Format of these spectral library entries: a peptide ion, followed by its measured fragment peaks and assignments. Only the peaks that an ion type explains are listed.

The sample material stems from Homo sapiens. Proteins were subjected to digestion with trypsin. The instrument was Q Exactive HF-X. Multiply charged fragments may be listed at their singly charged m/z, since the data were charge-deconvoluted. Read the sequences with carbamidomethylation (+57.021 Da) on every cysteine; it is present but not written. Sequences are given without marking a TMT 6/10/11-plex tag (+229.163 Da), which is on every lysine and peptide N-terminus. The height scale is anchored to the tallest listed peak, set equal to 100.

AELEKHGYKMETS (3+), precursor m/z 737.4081
110.072 7 = H immonium
230.171 100 = cleaved tag
273.213 10 = a1
301.208 14 = b1
402.256 8 = a2
430.251 19 = b2
543.336 7 = b3
672.378 17 = b4
824.441 6 = y5
1001.641 6 = a5
1029.635 18 = b5
1044.528 19 = y7
1138.702 14 = a6
1166.698 15 = b6
1181.585 12 = y8
1223.719 9 = b7
1358.790 8 = a8
1386.785 8 = b8
1538.846 11 = y9
1744.044 10 = b9
Estimated confidence: 99%

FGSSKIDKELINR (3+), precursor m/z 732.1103
112.087 2 = R-NH3 immonium
158.093 2 = y1-NH3
175.119 15 = y1
230.171 25 = cleaved tag
272.136 2 = y2-NH3
289.162 2 = y2
349.244 2 = a1
377.240 3 = b1
402.247 1 = y3
515.331 4 = y4
726.109 2 = prec-H2O+++
937.589 1 = a5
965.585 2 = b5
1001.634 18 = y6
1116.661 2 = y7
1193.696 12 = b7
1679.997 5 = b9
1765.085 2 = a10
1793.082 4 = b10
1818.090 4 = y12
1906.166 3 = b11
2020.206 3 = b12
2194.322 100 = prec
Estimated confidence: 99%

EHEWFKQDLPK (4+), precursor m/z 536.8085
101.071 4 = Q immonium
102.055 17 = E immonium
110.071 28 = H immonium
120.081 22 = F immonium
159.092 53 = W immonium
230.171 100 = cleaved tag
237.168 11 = y2++
248.640 15 = b2++
331.219 8 = a1
359.214 29 = b1
376.277 50 = y1
468.278 11 = a2
473.330 88 = y2
486.325 3 = internal KQ
496.273 45 = b2
505.335 8 = internal FK
586.414 10 = y3
597.321 13 = a3
601.351 15 = internal KQD
625.316 64 = b3
701.442 3 = y4
748.421 19 = internal FKQD
783.400 15 = a4
811.396 22 = b4
1186.760 9 = y6
1333.829 8 = y7
1540.795 5 = b8-H2O
1558.810 16 = b8
Estimated confidence: 99%